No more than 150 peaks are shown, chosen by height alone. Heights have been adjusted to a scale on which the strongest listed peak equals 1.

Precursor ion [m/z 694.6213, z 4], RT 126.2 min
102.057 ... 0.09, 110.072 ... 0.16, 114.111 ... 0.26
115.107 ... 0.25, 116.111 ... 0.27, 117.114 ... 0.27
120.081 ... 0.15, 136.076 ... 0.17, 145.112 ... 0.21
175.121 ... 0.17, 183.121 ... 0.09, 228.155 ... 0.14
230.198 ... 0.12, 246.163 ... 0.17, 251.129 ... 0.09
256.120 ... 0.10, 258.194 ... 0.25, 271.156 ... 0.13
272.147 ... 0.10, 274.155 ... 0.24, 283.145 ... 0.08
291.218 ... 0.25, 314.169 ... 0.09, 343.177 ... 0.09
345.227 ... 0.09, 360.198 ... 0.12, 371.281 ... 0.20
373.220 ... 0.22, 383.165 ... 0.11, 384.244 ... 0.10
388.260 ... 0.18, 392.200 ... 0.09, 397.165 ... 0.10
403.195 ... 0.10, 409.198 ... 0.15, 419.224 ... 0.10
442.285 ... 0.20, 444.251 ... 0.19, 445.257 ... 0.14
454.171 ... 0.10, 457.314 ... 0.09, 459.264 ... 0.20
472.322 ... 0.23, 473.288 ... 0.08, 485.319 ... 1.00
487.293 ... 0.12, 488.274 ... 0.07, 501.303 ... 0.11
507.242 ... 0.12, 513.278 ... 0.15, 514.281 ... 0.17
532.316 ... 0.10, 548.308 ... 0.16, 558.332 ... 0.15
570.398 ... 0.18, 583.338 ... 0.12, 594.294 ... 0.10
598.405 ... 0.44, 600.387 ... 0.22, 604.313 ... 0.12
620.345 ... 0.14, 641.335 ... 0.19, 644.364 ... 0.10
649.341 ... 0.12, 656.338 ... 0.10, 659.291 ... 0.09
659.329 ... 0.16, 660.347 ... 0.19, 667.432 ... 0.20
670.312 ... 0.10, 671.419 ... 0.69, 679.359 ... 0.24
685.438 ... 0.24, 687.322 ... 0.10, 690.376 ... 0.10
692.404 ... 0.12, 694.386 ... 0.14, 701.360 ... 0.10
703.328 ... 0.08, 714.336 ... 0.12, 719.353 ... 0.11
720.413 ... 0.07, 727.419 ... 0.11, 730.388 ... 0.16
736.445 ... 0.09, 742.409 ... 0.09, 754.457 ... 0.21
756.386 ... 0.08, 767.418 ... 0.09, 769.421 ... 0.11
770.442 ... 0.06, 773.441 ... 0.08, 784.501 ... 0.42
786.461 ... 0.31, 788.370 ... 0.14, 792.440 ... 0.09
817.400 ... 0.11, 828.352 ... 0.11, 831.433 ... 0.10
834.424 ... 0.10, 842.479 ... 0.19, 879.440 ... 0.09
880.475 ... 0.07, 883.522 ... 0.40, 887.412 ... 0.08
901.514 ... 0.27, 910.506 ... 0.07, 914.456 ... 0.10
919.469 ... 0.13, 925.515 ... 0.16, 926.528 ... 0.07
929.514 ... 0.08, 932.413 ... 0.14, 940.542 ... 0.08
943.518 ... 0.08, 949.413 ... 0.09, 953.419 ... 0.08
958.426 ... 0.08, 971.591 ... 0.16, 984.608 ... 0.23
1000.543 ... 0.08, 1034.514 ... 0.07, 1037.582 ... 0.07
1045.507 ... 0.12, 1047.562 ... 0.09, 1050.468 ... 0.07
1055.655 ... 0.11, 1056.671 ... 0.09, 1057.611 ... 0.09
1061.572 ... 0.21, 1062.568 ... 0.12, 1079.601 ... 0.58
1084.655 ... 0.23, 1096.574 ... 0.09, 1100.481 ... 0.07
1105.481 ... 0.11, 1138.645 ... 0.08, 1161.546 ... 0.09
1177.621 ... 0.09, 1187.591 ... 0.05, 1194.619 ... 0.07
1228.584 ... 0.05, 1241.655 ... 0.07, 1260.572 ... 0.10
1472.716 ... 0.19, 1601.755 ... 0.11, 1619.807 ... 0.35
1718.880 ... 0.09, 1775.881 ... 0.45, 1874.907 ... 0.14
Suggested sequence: (itraq4)-IINISSEVGVFDYDHRDIVVQGR - confident, 99%
Modifications: an iTRAQ 4-plex tag on the N-terminus | Elemental formula: C120[13C]3H195N34[15N]O38 | Calculated mass: 2774.4473 Da | Precursor mass error: +3.2 ppm | Matched intensity: 41% | Cleavages seen: 19 of 22 | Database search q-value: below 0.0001 | From protein: Glutamate synthase large subunit (DN052_03995, A0A2W1KSB4) | Location: 369-391 | Observed mass: 2774.456 Da | Order not fixed by the main ion series: S6-E7, H15-R16, Q21-G22
Marked peaks:
ion	m/z
b3	485.319
y6	671.419
y9	1079.601
y15	1775.881
b4	598.405
y13	1619.807
y7	786.461
reporter ion	116.111
b7	901.514
reporter ion	117.114
reporter ion	114.111
reporter ion	115.107
b1	258.194
y11++	679.359
b5	685.438
b6-H2O	754.457
b5-H2O	667.432
b2	371.281
y4	459.264
y12	1472.716
immonium Y	136.076
y1	175.121
y8-NH3	925.515
immonium H	110.072
int(DHR)	409.198
immonium F	120.081
y5	558.332
y5-NH3++	271.156
y3	360.198
a1	230.198
y7-NH3	769.421
y13-H2O	1601.755
prec-NH3++++	690.376
y15-H2O++	879.440
y10-NH3	1177.621
y3-NH3	343.177
b9	1057.611
y14	1718.880
b10-H2O	1138.645
y10	1194.619

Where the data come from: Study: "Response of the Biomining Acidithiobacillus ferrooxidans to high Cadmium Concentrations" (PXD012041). Derived from Acidithiobacillus ferrooxidans ATCC 53993. Recorded for this sample: strain: ATCC 53993; material: cells; itraq mix: control (114), adapted to 100 mM CdSO4 (115), 60 min shock in 75 mM CdSO4 (116). The protein sample was treated with trypsin for digestion. The data come from TripleTOF 5600.